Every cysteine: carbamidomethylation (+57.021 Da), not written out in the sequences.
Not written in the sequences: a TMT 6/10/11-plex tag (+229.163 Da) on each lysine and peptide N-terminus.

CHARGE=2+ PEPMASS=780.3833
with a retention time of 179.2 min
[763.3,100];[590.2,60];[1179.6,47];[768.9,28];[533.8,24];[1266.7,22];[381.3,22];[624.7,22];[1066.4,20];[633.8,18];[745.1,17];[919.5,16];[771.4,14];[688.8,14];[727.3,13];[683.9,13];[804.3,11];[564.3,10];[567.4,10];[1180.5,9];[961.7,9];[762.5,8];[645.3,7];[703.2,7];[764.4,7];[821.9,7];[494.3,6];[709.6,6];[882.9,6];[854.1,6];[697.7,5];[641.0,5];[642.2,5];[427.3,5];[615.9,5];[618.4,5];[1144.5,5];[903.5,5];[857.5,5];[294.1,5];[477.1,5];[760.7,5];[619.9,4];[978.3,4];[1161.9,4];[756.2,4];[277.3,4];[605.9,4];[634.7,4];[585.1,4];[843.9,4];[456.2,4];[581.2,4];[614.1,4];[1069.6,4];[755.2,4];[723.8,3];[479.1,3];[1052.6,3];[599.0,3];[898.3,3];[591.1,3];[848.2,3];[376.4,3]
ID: WTDATDFLSQF
Certainty: almost certain, 99%
Close rivals: -
PTMs: only the fixed ones
Theoretical neutral mass: 1558.7507 Da
Share of listed intensity explained: 28%
Measured neutral mass: 1558.752 Da
Specificity: one end was not made by the enzyme
Assigned peaks: y2 294.1; y3 381.3; y4 494.3; y6 756.2; y7 857.5; y10 1144.5; b4 703.2; b5 804.3; b6 919.5; b7 1066.4; b8 1179.6; b9 1266.7; precursor-H2O(2+) 771.4; b8 iso1 1180.5

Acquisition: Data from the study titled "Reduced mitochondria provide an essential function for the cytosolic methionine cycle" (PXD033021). The sample material stems from Paratrimastix pyriformis. Recorded for this sample: material: cells; tmt channels: differential centrifugation subcellular fractions (LOPIT). The enzyme used for digestion was trypsin. Fragmentation: CID; instrument: Orbitrap Fusion. The fragment scans are low resolution (about ±0.5 m/z).